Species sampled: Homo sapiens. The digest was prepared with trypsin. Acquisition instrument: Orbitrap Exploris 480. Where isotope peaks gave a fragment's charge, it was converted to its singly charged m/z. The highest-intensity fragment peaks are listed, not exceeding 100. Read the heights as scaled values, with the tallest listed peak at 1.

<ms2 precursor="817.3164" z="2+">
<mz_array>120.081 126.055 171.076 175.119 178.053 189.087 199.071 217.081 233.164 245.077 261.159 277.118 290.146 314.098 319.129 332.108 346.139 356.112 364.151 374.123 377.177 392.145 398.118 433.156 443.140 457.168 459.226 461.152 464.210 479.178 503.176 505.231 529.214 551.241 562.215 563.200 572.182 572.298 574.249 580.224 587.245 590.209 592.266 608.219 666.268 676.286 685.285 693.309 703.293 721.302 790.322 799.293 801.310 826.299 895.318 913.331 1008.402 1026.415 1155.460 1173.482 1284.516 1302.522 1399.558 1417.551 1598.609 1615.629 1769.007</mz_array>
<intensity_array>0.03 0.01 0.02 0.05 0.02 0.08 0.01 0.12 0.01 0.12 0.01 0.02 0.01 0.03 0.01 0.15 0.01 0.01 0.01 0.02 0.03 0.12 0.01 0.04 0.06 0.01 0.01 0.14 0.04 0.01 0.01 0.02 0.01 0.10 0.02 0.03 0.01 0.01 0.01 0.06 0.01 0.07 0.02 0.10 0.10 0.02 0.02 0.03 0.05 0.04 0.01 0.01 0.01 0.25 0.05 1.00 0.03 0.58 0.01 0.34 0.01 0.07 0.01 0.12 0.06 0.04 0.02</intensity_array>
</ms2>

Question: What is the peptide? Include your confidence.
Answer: SEDEFLSC(+57.02)DSSSDR, probability 99%

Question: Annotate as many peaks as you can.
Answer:
m/z 175.119: y(1)
m/z 290.146: y(2)
m/z 377.177: y(3)
m/z 464.210: y(4)
m/z 551.241: y(5)
m/z 666.268: y(6)
m/z 826.299: y(7)
m/z 913.331: y(8)
m/z 457.168: y(8)++
m/z 1026.415: y(9)
m/z 1173.482: y(10)
m/z 587.245: y(10)++
m/z 1302.522: y(11)
m/z 1417.551: y(12)
m/z 217.081: b(2)
m/z 332.108: b(3)
m/z 461.152: b(4)
m/z 608.219: b(5)
m/z 721.302: b(6)
m/z 895.318: y(8)-H2O
m/z 1008.402: y(9)-H2O
m/z 1284.516: y(11)-H2O
m/z 199.071: b(2)-H2O
m/z 314.098: b(3)-H2O
m/z 443.140: b(4)-H2O
m/z 590.209: b(5)-H2O
m/z 703.293: b(6)-H2O
m/z 790.322: b(7)-H2O
m/z 189.087: a(2)
m/z 433.156: a(4)
m/z 580.224: a(5)
m/z 693.309: a(6)
m/z 233.164: int FL-CO
m/z 245.077: int ED
m/z 261.159: int FL
m/z 277.118: int EF
m/z 392.145: int DEF
m/z 505.231: int DEFL
m/z 120.081: imm F